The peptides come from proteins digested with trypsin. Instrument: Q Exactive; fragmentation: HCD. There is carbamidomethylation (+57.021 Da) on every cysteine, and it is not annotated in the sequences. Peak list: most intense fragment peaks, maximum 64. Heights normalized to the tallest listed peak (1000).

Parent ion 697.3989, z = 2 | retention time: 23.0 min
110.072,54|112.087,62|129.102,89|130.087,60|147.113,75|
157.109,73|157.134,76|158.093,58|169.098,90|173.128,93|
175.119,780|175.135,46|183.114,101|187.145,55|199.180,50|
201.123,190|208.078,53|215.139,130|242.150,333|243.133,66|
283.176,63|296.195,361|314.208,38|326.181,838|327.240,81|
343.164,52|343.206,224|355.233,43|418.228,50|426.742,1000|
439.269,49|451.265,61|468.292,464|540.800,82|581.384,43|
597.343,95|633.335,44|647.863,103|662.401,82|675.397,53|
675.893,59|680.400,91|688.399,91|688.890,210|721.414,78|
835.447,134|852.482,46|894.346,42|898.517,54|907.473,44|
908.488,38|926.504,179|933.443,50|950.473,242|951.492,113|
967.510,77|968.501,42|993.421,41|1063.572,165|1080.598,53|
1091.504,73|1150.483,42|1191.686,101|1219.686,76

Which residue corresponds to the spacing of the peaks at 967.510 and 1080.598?
The gap is 113.088, which matches leucine or isoleucine (L/I), residue mass 113.084.

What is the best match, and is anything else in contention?
* VTIIDNGGRPPVR, probability 99%

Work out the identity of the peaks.
426.742 y_8^2
175.119 y_1
468.292 y_4
296.195 b_3-18
950.473 y_9-17
688.890 parent-17^2
201.123 b_2
926.504 b_9
1063.572 y_10-17
835.447 y_8-17
215.139 internal TI
647.863 y_12^2
183.114 b_2-18
1191.686 a_12
597.343 y_11^2
173.128 a_2
688.399 parent-18^2
540.800 y_10^2
721.414 y_7-17
967.510 y_9
1219.686 b_12
157.109 y_1-18
112.087 imm. R-17
451.265 y_4-17
158.093 y_1-17
187.145 internal TI-28
898.517 a_9
1080.598 y_10
343.164 internal IDN
418.228 y_8-17^2
852.482 y_8
908.488 b_9-18
314.208 b_3

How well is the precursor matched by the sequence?
By calculation the m/z is 697.3991, which means an error of -0.4 ppm.

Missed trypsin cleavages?
No missed sites.

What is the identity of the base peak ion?
Ion: y_8^2. m/z: 426.742. Corresponds to the last 8 residues (NGGRPPVR), charge 2+.